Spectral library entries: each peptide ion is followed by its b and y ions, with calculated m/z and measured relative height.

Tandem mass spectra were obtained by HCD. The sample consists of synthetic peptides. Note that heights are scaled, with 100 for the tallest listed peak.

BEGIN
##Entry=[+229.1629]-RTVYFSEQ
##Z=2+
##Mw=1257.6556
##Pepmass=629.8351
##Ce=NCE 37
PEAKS
{147.076, 100} <y1>
{276.119, 7} <y2>
{363.151, 8} <y3>
{375.229, 30} <b4²⁺>
{386.271, 14} <b1>
{448.763, 39} <b5²⁺>
{487.319, 7} <b2>
{492.279, 46} <b6²⁺>
{556.801, 62} <b7²⁺>
{586.387, 17} <b3>
{749.451, 45} <b4>
{896.519, 28} <b5>
{983.551, 25} <b6>
{1112.594, 30} <b7>
END

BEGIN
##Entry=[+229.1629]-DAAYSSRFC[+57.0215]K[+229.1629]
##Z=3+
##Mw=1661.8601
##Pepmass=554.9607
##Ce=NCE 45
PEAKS
{342.191, 3} <y3²⁺>
{345.197, 50} <b1>
{376.276, 46} <y1>
{416.234, 48} <b2>
{420.242, 3} <y4²⁺>
{463.758, 3} <y5²⁺>
{487.271, 100} <b3>
{490.754, 7} <b7²⁺>
{507.274, 5} <y6²⁺>
{536.306, 45} <y2>
{564.288, 2} <b8²⁺>
{588.805, 3} <y7²⁺>
{624.324, 2} <y8²⁺>
{650.335, 40} <b4>
{659.842, 14} <y9²⁺>
{683.375, 33} <y3>
{737.367, 19} <b5>
{824.399, 8} <b6>
END

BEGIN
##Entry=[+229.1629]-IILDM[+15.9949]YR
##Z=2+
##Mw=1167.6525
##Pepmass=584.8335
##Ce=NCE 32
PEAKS
{175.119, 25} <y1>
{338.182, 6} <y2>
{343.254, 28} <b1>
{456.338, 19} <b2>
{485.218, 31} <y3>
{569.422, 12} <b3>
{600.245, 2} <y4>
{684.449, 100} <b4>
{713.329, 5} <y5>
{826.413, 14} <y6>
{831.485, 15} <b5>
{994.548, 5} <b6>
END

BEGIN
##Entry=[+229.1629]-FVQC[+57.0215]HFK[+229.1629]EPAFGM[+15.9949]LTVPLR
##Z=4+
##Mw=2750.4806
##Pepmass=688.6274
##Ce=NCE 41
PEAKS
{175.119, 62} <y1>
{193.132, 5} <y3²⁺>
{288.203, 6} <y2>
{377.239, 39} <b1>
{385.256, 85} <y3>
{451.231, 43} <b5²⁺>
{469.265, 44} <b7³⁺>
{476.307, 53} <b2>
{484.324, 48} <y4>
{512.280, 100} <b8³⁺>
{524.765, 15} <b6²⁺>
{544.630, 33} <b9³⁺>
{568.310, 33} <b10³⁺>
{585.372, 80} <y5>
{604.366, 68} <b3>
{617.332, 10} <b11³⁺>
{636.339, 21} <b12³⁺>
{685.351, 5} <b13³⁺>
{698.456, 39} <y6>
{703.394, 18} <b7²⁺>
{764.396, 55} <b4>
{767.916, 30} <b8²⁺>
{816.442, 4} <b9²⁺>
{845.491, 3} <y7>
{851.961, 10} <b10²⁺>
{901.455, 8} <b5>
{902.513, 8} <y8>
{925.495, 5} <b11²⁺>
{954.006, 5} <b12²⁺>
{1048.524, 4} <b6>
{1217.671, 1} <y11>
END

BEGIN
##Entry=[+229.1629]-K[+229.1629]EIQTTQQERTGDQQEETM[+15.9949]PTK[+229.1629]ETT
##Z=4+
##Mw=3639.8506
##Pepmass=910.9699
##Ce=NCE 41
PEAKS
{120.066, 3} <y1>
{221.113, 4} <y2>
{294.218, 9} <b1²⁺>
{358.739, 82} <b2²⁺>
{415.281, 36} <b3²⁺>
{453.261, 11} <y6²⁺>
{479.310, 52} <b4²⁺>
{529.834, 29} <b5²⁺>
{567.661, 4} <b10³⁺>
{580.358, 17} <b6²⁺>
{587.428, 17} <b1>
{620.351, 4} <b12³⁺>
{644.387, 19} <b7²⁺>
{658.693, 88} <b13³⁺>
{701.380, 15} <b14³⁺>
{707.414, 37} <y4>
{708.417, 21} <b8²⁺>
{716.471, 21} <b2>
{744.066, 30} <b15³⁺>
{772.938, 14} <b9²⁺>
{787.080, 39} <b16³⁺>
{808.461, 22} <y5>
{829.555, 12} <b3>
{830.094, 16} <b17³⁺>
{850.988, 5} <b10²⁺>
{863.777, 3} <b18³⁺>
{905.514, 100} <y6>
{957.613, 10} <b4>
{987.536, 47} <b13²⁺>
{1051.566, 15} <b14²⁺>
{1052.550, 5} <y7>
{1058.661, 4} <b5>
{1115.595, 11} <b15²⁺>
{1140.922, 4} <b23³⁺>
{1180.116, 11} <b16²⁺>
{1244.638, 8} <b17²⁺>
END

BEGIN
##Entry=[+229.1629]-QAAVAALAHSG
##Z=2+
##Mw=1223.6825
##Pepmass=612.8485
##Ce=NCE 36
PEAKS
{163.071, 2} <y2>
{300.130, 50} <y3>
{358.229, 12} <b1>
{371.167, 10} <y4>
{429.266, 13} <b2>
{484.251, 3} <y5>
{500.303, 30} <b3>
{531.817, 9} <b9²⁺>
{555.289, 1} <y6>
{575.333, 9} <b10²⁺>
{599.371, 38} <b4>
{626.326, 1} <y7>
{670.409, 52} <b5>
{741.446, 100} <b6>
{854.530, 58} <b7>
{867.468, 1} <y10>
{925.567, 62} <b8>
END

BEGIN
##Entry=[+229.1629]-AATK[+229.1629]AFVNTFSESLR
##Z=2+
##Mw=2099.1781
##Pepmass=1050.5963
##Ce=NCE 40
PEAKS
{175.119, 100} <y1>
{288.203, 11} <y2>
{301.207, 69} <b1>
{372.244, 40} <b2>
{375.235, 50} <y3>
{473.292, 24} <b3>
{504.278, 10} <y4>
{574.366, 19} <b7²⁺>
{591.310, 16} <y5>
{631.387, 31} <b8²⁺>
{681.911, 20} <b9²⁺>
{738.378, 12} <y6>
{755.445, 9} <b10²⁺>
{798.961, 7} <b11²⁺>
{830.550, 28} <b4>
{839.426, 8} <y7>
{900.496, 5} <y14²⁺>
{901.587, 26} <b5>
{953.469, 10} <y8>
{1048.656, 13} <b6>
{1052.537, 8} <y9>
{1147.724, 5} <b7>
{1199.605, 7} <y10>
{1261.767, 5} <b8>
{1270.643, 8} <y11>
END

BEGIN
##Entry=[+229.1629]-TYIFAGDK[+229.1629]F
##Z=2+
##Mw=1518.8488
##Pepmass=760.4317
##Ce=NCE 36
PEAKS
{166.086, 2} <y1>
{331.218, 49} <b1>
{494.281, 76} <b2>
{523.344, 100} <y2>
{607.365, 69} <b3>
{638.371, 12} <y3>
{677.892, 12} <b8²⁺>
{695.393, 48} <y4>
{754.434, 49} <b4>
{766.430, 48} <y5>
{825.471, 25} <b5>
{882.492, 10} <b6>
{913.498, 75} <y6>
{997.519, 65} <b7>
{1026.582, 31} <y7>
{1189.646, 30} <y8>
END

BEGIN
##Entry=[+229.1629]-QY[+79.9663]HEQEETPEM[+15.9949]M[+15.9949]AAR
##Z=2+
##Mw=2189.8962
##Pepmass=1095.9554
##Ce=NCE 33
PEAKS
{175.119, 72} <y1>
{246.156, 25} <y2>
{317.193, 38} <y3>
{358.229, 92} <b1>
{601.258, 69} <b2>
{611.264, 43} <y5>
{738.317, 68} <b3>
{837.359, 59} <y7>
{867.360, 96} <b4>
{995.419, 63} <b5>
{1124.461, 100} <b6>
{1253.504, 98} <b7>
{1354.551, 66} <b8>
{1580.647, 37} <b10>
END

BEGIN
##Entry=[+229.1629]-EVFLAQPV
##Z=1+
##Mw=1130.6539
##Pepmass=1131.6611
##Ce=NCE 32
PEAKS
{118.086, 1} <y1>
{215.139, 7} <y2>
{359.213, 35} <b1>
{458.281, 52} <b2>
{605.350, 93} <b3>
{718.434, 93} <b4>
{789.471, 100} <b5>
{917.529, 78} <b6>
{1014.582, 3} <b7>
END

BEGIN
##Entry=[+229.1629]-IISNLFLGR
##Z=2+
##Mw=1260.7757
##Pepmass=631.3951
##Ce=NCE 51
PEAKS
{175.119, 77} <y1>
{232.140, 22} <y2>
{343.254, 93} <b1>
{345.224, 12} <y3>
{456.338, 48} <b2>
{492.293, 10} <y4>
{543.370, 56} <b3>
{605.377, 7} <y5>
{657.413, 100} <b4>
{719.420, 3} <y6>
{770.497, 15} <b5>
{806.452, 9} <y7>
{919.536, 5} <y8>
END

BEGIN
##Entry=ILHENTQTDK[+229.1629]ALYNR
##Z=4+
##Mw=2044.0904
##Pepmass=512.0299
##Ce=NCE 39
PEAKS
{175.119, 42} <y1>
{227.175, 3} <b2>
{289.162, 9} <y2>
{354.687, 8} <b6²⁺>
{364.234, 16} <b3>
{452.225, 33} <y3>
{469.241, 3} <b8²⁺>
{480.267, 5} <y10³⁺>
{493.277, 10} <b4>
{497.306, 56} <y6²⁺>
{554.819, 46} <y7²⁺>
{561.295, 4} <y12³⁺>
{565.309, 21} <y4>
{605.343, 100} <y8²⁺>
{607.320, 16} <b5>
{636.346, 19} <y5>
{669.372, 12} <y9²⁺>
{705.383, 3} <b10²⁺>
{708.367, 5} <b6>
END

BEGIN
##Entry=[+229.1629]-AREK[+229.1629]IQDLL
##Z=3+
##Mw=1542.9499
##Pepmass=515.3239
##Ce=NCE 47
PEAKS
{132.102, 100} <y1>
{229.158, 50} <b2²⁺>
{245.186, 25} <y2>
{293.679, 42} <b3²⁺>
{301.207, 63} <b1>
{457.308, 21} <b2>
{472.308, 25} <b4²⁺>
{479.810, 8} <y6²⁺>
{528.850, 46} <b5²⁺>
{544.332, 8} <y7²⁺>
{586.351, 83} <b3>
{592.879, 25} <b6²⁺>
{650.393, 29} <b7²⁺>
END

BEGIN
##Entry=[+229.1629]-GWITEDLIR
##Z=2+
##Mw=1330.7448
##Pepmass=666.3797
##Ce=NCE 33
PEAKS
{175.119, 55} <y1>
{287.192, 15} <b1>
{288.203, 4} <y2>
{401.287, 100} <y3>
{473.271, 17} <b2>
{516.314, 21} <y4>
{523.287, 2} <y8²⁺>
{586.355, 20} <b3>
{645.357, 10} <y5>
{687.403, 10} <b4>
{746.404, 11} <y6>
{816.445, 15} <b5>
{859.488, 11} <y7>
{931.472, 75} <b6>
{1044.556, 28} <b7>
{1045.568, 17} <y8>
{1157.640, 12} <b8>
END